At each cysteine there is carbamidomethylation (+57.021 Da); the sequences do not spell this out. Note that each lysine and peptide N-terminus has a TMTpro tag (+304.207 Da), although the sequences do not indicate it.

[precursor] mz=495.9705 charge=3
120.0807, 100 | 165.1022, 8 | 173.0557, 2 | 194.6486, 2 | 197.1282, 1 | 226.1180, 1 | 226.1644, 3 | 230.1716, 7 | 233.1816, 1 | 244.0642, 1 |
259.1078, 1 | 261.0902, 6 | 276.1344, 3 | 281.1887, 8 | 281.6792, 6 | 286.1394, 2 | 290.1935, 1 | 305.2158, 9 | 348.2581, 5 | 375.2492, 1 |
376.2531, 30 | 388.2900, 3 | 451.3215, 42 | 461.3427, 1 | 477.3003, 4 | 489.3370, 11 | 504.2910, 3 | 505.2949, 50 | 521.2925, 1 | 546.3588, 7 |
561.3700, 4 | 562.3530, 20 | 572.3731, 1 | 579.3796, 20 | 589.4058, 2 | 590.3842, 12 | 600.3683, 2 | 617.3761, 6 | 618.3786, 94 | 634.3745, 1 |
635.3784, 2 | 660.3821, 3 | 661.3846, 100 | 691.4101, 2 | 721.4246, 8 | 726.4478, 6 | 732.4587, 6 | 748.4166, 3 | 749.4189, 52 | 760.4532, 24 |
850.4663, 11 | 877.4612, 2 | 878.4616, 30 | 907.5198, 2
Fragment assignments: [(451.32, "y1"), (226.16, "y1++"), (579.38, "y2"), (290.19, "y2++"), (726.45, "y3"), (376.25, "b1"), (489.34, "b2"), (546.36, "b3"), (661.38, "b4"), (760.45, "b5"), (907.52, "b6"), (561.37, "y2-H2O"), (562.35, "y2-NH3"), (281.68, "y2-NH3++"), (348.26, "a1"), (461.34, "a2"), (732.46, "a5"), (173.06, "int. GD"), (276.13, "int. FQ"), (286.14, "int. IGD"), (120.08, "immonium F"), (305.22, "whole tag")]
Hits:
  AIGDVFQK: 0.99
Elemental formula: C56[13C]14H114N12[15N]4O18; Explained intensity: 55%; Order not shown by the fragments: none

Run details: Material from Homo sapiens was analysed. Experimental condition: material: cells. The sample was digested using trypsin. Fragmentation was done with HCD.